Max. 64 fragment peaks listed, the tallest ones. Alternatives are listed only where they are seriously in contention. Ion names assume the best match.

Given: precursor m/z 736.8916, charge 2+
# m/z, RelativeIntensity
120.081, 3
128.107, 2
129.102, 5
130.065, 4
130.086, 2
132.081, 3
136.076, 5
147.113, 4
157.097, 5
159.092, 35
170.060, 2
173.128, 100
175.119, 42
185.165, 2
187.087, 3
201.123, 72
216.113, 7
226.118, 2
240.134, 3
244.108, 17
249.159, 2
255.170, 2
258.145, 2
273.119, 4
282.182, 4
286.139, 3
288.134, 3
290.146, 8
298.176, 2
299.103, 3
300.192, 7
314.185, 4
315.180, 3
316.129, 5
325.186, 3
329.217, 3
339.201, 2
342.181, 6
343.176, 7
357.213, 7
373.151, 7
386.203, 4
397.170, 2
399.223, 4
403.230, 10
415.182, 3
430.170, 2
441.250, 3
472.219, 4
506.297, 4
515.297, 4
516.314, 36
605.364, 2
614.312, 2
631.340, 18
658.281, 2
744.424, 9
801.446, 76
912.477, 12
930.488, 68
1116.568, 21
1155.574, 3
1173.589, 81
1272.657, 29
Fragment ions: 175.119 = y1, 290.146 = y2, 403.230 = y3, 516.314 = y4, 631.340 = y5, 744.424 = y6, 801.446 = y7, 930.488 = y8, 1116.568 = y9, 1173.589 = y10, 1272.657 = y11, 201.123 = b2, 300.192 = b3, 357.213 = b4, 273.119 = y2-NH3, 386.203 = y3-NH3, 614.312 = y5-NH3, 912.477 = y8-H2O, 1155.574 = y10-H2O, 282.182 = b3-H2O, 339.201 = b4-H2O, 173.128 = a2, 329.217 = a4, 129.102 = internal-VG-CO, 157.097 = internal-VG, 216.113 = internal-GW-CO, 244.108 = internal-GW, 286.139 = internal-GLD, 288.134 = internal-WE-CO, 316.129 = internal-WE, 343.176 = internal-VGW, 373.151 = internal-GWE, 399.223 = internal-GLDI, 415.182 = internal-EGLD, 430.170 = internal-GWEG, 472.219 = internal-VGWE, 159.092 = imm. W
Rank 1: SIVGWEGLDILDR
Confidence in the match: 0.99
Chemical formula: C66H105N17O21 | Monoisotopic mass: 1471.7671 Da | Share of listed intensity explained: 90% | Source protein: Spermatogenesis-associated protein 13 (SPATA13, Q96N96) | Protein positions: 440-452 | Taxon: Homo sapiens

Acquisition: In terms of species, the sample is from Homo sapiens. Fragmentation technique: HCD.